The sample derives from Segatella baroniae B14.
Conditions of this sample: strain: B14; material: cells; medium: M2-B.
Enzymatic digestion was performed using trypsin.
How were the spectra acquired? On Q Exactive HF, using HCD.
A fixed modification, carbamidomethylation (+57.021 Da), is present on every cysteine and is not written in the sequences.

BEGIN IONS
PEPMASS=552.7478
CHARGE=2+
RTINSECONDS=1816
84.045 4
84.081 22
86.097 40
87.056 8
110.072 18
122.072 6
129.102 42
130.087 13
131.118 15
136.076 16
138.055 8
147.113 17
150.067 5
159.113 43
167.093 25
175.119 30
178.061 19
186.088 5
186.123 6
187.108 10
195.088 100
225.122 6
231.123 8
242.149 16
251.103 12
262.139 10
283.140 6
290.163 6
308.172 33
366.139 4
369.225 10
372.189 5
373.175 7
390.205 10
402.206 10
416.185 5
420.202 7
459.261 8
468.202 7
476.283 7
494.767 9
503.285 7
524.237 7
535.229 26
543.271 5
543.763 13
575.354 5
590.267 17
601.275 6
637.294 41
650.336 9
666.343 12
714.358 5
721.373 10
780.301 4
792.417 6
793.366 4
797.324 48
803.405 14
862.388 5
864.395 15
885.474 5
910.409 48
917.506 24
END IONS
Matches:
#1 GHLCPSYDR: 0.99
PTMs: only the fixed ones
Error: -0.7 ppm
Organism: Segatella baroniae
Neutral mass: 1103.481 Da
Peak labels:
* 195.09 = b2
* 910.41 = y7
* 797.32 = y6
* 637.29 = y5
* 86.10 = immonium L/I
* 308.17 = b3
* 175.12 = y1
* 167.09 = a2
* 110.07 = immonium H
* 136.08 = immonium Y
* 251.10 = internal-SY
* 468.20 = b4
* 524.24 = y8^2
* 290.16 = b3-18
* 780.30 = y6-17